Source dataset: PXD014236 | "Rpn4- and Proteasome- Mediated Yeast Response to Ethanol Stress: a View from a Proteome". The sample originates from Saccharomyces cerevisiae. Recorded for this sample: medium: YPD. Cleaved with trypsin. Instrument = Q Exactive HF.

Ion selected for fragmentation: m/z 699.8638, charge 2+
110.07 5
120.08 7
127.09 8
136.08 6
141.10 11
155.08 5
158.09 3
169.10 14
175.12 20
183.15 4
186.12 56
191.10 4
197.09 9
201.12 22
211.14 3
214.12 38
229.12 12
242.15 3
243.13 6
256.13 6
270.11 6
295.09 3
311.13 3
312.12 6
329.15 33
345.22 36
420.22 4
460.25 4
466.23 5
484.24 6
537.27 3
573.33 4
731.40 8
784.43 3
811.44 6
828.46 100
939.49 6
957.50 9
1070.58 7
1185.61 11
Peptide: NVDLEPGTIDAVR 99%
Chemical formula: C59H99N17O22
Calculated monoisotopic mass: 1397.7151 Da
Intensity explained: 83%
Bond coverage: 9 of 12
Taxon: Saccharomyces cerevisiae
Observed mass: 1397.713 Da
Termini: one end was not made by the enzyme
Residues whose order the peaks leave open: N1-V2, G7-T8, A11-V12
Marked peaks: 127.09 int PG-CO; 155.08 int PG; 158.09 y1-NH3; 175.12 y1; 186.12 a2; 197.09 b2-NH3; 201.12 int DL-CO; 214.12 b2; 229.12 int DL; 243.13 int LE; 256.13 int PGT; 311.13 b3-H2O; 312.12 b3-NH3; 329.15 b3; 345.22 y3; 460.25 y4; 484.24 int PGTID; 573.33 y5; 731.40 y7; 811.44 y8-NH3; 828.46 y8; 957.50 y9; 1070.58 y10; 1185.61 y11